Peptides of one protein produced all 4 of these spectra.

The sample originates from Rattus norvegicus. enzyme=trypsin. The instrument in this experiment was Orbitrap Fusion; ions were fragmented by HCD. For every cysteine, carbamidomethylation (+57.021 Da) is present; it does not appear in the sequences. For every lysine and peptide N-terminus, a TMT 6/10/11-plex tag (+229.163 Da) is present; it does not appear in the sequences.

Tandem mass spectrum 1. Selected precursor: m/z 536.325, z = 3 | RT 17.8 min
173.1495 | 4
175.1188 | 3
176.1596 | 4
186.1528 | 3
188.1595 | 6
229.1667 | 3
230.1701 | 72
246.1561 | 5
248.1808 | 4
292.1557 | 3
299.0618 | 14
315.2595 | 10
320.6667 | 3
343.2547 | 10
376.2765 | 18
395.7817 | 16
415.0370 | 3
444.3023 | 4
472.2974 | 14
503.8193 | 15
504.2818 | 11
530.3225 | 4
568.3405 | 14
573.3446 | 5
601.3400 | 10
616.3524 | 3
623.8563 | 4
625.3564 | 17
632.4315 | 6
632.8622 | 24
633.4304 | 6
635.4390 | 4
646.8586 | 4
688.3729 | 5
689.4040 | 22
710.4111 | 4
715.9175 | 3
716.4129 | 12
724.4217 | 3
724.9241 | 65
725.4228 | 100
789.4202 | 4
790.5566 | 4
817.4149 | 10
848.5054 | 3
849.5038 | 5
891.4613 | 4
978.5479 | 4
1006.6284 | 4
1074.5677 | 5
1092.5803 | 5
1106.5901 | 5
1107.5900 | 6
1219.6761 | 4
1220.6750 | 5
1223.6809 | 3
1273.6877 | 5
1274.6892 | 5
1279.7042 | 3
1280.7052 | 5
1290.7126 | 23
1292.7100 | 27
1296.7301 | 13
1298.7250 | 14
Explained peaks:
376.2765,y1 +K
790.5566,y3 +GK
395.7817,y3^2+
1006.6284,y5 +SE
503.8193,y5^2+
568.3405,y6^2+ +E
632.8622,y7^2+ +E
343.2547,b1 +L
472.2974,b2 +E
601.3400,b3 +E
688.3729,b4 +S
817.4149,b5 +E
616.3524,b7^2+ +GK
623.8563,y7-H2O^2+
315.2595,a1
444.3023,a2
573.3446,a3
789.4202,a5
530.3225,precursor-H2O^3+
230.1701,tag ion
Top hit: LEESEGKK
Posterior probability: 0.99

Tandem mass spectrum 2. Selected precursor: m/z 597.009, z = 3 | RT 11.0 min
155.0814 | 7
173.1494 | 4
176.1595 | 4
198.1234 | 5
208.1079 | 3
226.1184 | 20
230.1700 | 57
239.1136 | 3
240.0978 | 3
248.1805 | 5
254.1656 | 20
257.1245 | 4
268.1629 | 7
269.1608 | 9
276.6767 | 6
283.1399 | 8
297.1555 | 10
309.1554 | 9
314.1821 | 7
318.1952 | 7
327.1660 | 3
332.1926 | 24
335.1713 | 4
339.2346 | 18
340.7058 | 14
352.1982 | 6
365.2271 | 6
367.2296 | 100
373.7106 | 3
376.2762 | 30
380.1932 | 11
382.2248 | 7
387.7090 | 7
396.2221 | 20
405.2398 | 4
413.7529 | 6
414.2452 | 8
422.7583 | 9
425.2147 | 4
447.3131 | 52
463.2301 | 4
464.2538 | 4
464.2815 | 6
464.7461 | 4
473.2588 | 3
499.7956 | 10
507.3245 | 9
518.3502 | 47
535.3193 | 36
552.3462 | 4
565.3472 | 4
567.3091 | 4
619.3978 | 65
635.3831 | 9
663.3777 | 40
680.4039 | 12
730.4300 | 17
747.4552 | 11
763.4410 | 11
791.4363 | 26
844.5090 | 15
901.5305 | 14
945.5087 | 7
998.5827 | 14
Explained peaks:
376.2762,y1 +K
447.3131,y2 +A
518.3502,y3 +A
619.3978,y4 +T
747.4552,y5 +Q
844.5090,y6 +P
422.7583,y6^2+
901.5305,y7 +G
998.5827,y8 +P
499.7956,y8^2+
367.2296,b1 +H
464.2815,b2 +P
535.3193,b3 +A
268.1629,b3^2+
663.3777,b4 +Q
332.1926,b4^2+
791.4363,b5 +Q
396.2221,b5^2+
945.5087,b7 +PG
473.2588,b7^2+
730.4300,y5-NH3
365.2271,y5-H2O^2+
413.7529,y6-H2O^2+
414.2452,y6-NH3^2+
387.7090,b5-NH3^2+
464.2538,b7-H2O^2+
464.7461,b7-NH3^2+
339.2346,a1
507.3245,a3
635.3831,a4
763.4410,a5
155.0814,internal PG
198.1234,internal QP-CO
226.1184,internal QP
257.1245,internal QQ
283.1399,internal QPG
297.1555,internal PAQ
309.1554,internal PQT-H2O
327.1660,internal PQT
380.1932,internal QPGP
425.2147,internal PAQQ
230.1700,tag ion
Top hit: HPAQQPGPQTAAK
Posterior probability: 0.99

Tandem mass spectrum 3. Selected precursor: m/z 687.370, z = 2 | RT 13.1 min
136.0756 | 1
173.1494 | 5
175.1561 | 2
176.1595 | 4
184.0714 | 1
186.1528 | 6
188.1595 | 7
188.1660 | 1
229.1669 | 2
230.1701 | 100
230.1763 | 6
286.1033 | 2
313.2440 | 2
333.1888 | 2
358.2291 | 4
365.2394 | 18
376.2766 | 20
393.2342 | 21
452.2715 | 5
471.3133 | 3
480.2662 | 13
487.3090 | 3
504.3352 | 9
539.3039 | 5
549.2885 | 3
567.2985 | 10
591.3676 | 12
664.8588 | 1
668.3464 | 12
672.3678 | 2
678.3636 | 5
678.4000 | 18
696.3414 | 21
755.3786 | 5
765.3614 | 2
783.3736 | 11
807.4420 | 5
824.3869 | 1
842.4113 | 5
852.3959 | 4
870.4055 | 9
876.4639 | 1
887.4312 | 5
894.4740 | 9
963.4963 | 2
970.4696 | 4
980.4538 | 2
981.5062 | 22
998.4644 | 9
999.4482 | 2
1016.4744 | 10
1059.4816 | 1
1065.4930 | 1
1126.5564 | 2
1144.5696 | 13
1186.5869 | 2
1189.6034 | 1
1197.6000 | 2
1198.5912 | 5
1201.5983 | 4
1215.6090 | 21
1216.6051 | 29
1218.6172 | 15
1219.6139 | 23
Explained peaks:
376.2766,y1 +K
504.3352,y2 +Q
591.3676,y3 +S
678.4000,y4 +S
807.4420,y5 +E
894.4740,y6 +S
981.5062,y7 +S
393.2342,b1 +Y
480.2662,b2 +S
567.2985,b3 +S
696.3414,b4 +E
783.3736,b5 +S
870.4055,b6 +S
998.4644,b7 +Q
487.3090,y2-NH3
876.4639,y6-H2O
963.4963,y7-H2O
549.2885,b3-H2O
765.3614,b5-H2O
852.3959,b6-H2O
980.4538,b7-H2O
365.2394,a1
452.2715,a2
539.3039,a3
668.3464,a4
755.3786,a5
842.4113,a6
970.4696,a7
678.3636,precursor-H2O^2+
136.0756,Imm-Y
230.1701,tag ion
Top hit: YSSESSQK
Posterior probability: 0.99

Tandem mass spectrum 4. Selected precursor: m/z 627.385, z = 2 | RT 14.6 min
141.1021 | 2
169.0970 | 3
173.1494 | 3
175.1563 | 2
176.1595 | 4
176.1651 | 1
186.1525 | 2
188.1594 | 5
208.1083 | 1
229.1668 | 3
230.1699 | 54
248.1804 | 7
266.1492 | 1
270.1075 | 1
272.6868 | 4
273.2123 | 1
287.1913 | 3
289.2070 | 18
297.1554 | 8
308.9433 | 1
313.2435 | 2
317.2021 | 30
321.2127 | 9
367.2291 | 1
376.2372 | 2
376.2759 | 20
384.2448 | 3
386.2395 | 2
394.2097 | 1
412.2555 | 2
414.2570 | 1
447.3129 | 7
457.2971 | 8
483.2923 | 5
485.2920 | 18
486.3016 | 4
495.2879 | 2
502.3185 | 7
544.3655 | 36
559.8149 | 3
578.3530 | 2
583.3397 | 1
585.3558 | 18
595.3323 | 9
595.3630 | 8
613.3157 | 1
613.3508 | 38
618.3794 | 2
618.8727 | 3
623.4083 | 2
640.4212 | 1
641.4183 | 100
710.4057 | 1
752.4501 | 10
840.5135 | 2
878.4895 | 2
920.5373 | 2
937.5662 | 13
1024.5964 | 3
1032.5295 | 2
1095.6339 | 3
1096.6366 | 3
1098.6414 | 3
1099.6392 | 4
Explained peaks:
376.2759,y1 +K
447.3129,y2 +A
544.3655,y3 +P
641.4183,y4 +P
321.2127,y4^2+
840.5135,y6 +AQ
937.5662,y7 +P
317.2021,b1 +S
414.2570,b2 +P
485.2920,b3 +A
613.3508,b4 +Q
710.4057,b5 +P
878.4895,b7 +PA
623.4083,y4-H2O
752.4501,y5-NH3
920.5373,y7-NH3
289.2070,a1
457.2971,a3
585.3558,a4
618.3794,precursor-H2O^2+
618.8727,precursor-NH3^2+
141.1021,internal PA-CO
169.0970,internal PA
266.1492,internal PPA
297.1554,internal PAQ
394.2097,internal PAQP
230.1699,tag ion
Top hit: SPAQPPAK
Posterior probability: 0.99

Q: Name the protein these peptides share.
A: Protein piccolo (Pclo, Q9JKS6).